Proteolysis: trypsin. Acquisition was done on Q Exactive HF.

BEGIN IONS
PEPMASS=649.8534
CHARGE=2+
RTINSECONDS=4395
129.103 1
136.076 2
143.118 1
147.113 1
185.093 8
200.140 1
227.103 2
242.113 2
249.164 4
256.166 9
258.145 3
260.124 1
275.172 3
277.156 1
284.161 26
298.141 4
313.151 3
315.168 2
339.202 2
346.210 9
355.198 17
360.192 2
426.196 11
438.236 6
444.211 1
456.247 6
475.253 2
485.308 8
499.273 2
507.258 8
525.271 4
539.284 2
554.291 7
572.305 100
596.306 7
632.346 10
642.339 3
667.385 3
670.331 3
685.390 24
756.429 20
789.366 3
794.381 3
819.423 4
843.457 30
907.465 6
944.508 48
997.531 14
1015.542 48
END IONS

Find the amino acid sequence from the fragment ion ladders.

The 2+ precursor ion, m/z 649.8534, has neutral mass 1297.692 Da.

The y-ion series, read from the C-terminus, with a start of 19.018 (water plus a proton):
y1 147.113: +128.095 = K
y2 275.172: +128.059 = Q
y3 346.210: +71.038 = A
y4 475.253: +129.043 = E
y5 572.305: +97.052 = P
y6 685.390: +113.085 = L/I
y7 756.429: +71.039 = A
y8 843.457: +87.028 = S
y9 944.508: +101.051 = T
y10 1015.542: +71.034 = A
Remainder from the last y ion to MH+: 283.16 = a stretch that the mass alone does not identify

b ladder (N-terminus first), start = proton (1.007):
b2 185.093: +184.086 = possibly P + S (order not shown)
b3 284.161: +99.068 = V
b4 355.198: +71.037 = A
b5 456.247: +101.049 = T

Reading, N- to C-terminus: [gap 184.086]VATSALPEAQK (unresolved stretches are given as masses). Each L may be isoleucine.

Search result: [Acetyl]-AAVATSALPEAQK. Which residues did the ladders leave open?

Gap 184.086 -> [Acetyl]-AA (184.085)
Whole peptide: calculated 1297.688 Da, measured 1297.692.

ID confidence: firm, 99%
Peak annotations:
y1+ 147.113
y2+ 275.172
y3+ 346.210
y4+ 475.253
y5+ 572.305
y6+ 685.390
y7+ 756.429
y8+ 843.457
y9+ 944.508
y10+ 1015.542
b2+ 185.093
b3+ 284.161
b4+ 355.198
b5+ 456.247
y1-H2O+ 129.103
y2-NH3+ 258.145
y5-H2O+ 554.291
y6-H2O+ 667.385
y10-H2O+ 997.531
y10-H2O++ 499.273
b5-H2O+ 438.236
b6-H2O+ 525.271
b7-H2O+ 596.306
a3+ 256.166
int(PE) 227.103
int(ATS-H2O) 242.113
int(ATS) 260.124
int(PEA) 298.141